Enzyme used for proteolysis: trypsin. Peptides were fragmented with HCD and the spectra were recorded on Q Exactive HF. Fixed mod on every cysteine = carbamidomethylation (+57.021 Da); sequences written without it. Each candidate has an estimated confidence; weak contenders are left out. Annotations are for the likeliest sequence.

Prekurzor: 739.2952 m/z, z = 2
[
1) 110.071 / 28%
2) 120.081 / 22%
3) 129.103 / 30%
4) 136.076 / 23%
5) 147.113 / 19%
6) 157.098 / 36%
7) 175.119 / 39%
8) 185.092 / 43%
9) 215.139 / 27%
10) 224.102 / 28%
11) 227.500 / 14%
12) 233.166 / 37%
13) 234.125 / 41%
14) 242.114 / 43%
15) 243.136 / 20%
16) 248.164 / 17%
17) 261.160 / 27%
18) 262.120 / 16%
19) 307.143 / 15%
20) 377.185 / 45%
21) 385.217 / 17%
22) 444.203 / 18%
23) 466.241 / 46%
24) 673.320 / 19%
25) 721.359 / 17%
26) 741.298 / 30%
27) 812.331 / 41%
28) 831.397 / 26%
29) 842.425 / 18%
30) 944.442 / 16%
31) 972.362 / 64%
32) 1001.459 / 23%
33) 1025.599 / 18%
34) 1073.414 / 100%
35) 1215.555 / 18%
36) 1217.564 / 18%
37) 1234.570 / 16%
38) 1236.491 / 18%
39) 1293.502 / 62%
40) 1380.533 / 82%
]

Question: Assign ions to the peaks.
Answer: y(1)+ +R (175.119); y(4)+ +SGF (466.241); y(6)+ +CD (741.298); y(7)+ +A (812.331); y(8)+ +C (972.362); y(9)+ +T (1073.414); y(10)+ +Y (1236.491); y(11)+ +G (1293.502); y(12)+ +S (1380.533); b(2)+ +PS (185.092); b(3)+ +G (242.114); b(3)-H2O+ (224.102); a(2)+ (157.098); imm. F (120.081); imm. Y (136.076)

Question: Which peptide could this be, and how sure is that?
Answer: PSGYTCACDSGFR
Certainty: 99%

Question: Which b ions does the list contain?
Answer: b2 and b3.

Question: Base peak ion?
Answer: Ion y(9)+ is the peak at m/z 1073.414: the last 9 residues (TCACDSGFR), charge 1+.